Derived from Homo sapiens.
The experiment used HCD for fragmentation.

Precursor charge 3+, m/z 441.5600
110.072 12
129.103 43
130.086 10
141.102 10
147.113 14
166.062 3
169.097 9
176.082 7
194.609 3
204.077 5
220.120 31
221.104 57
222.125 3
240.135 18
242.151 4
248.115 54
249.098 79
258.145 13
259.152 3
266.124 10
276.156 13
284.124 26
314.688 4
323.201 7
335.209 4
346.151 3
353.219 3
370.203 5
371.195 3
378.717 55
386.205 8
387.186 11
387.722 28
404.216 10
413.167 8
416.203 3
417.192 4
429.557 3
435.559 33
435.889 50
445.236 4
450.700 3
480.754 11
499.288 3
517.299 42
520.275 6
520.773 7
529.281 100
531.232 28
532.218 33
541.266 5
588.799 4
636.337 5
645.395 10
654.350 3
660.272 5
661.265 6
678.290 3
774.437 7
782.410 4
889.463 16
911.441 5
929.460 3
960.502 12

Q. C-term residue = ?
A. K, lysine.

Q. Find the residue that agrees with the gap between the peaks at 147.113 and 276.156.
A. Taking the difference yields 129.043, in agreement with glutamate (E), residue mass 129.043.

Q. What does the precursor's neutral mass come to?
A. Applying (m/z − 1.00728) × 3 yields 1321.658 Da.

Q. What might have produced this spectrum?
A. QHPADEKLQEK
Assignment confidence: probable, 90%

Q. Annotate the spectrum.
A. {"y1 +K": 147.113, "y2 +E": 276.156, "y3 +Q": 404.216, "y4 +L": 517.299, "y4++": 259.152, "y5 +K": 645.395, "y5++": 323.201, "y6 +E": 774.437, "y6++": 387.722, "y7 +D": 889.463, "y7++": 445.236, "y8 +A": 960.502, "y8++": 480.754, "y9++ +P": 529.281, "b2 +QH": 266.124, "b6": 678.290, "y1-H2O": 129.103, "y1-NH3": 130.086, "y2-H2O": 258.145, "y3-H2O": 386.205, "y3-NH3": 387.186, "y4-H2O": 499.288, "y5-NH3++": 314.688, "y6-H2O++": 378.717, "y9-H2O++": 520.275, "y10-H2O++": 588.799, "b2-H2O": 248.115, "b2-NH3": 249.098, "b3-NH3": 346.151, "b4-H2O": 416.203, "b4-NH3": 417.192, "b5-H2O": 531.232, "b5-NH3": 532.218, "b6-H2O": 660.272, "b6-NH3": 661.265, "precursor-H2O+++": 435.559, "precursor-NH3+++": 435.889, "internal PA-CO": 141.102, "internal PA": 169.097, "internal LQ": 242.151, "internal PAD": 284.124, "internal LQE": 371.195, "internal PADE": 413.167, "internal PADEK": 541.266, "internal PADEKL": 654.350, "H immonium": 110.072, "y9-H2O++ M+1": 520.773}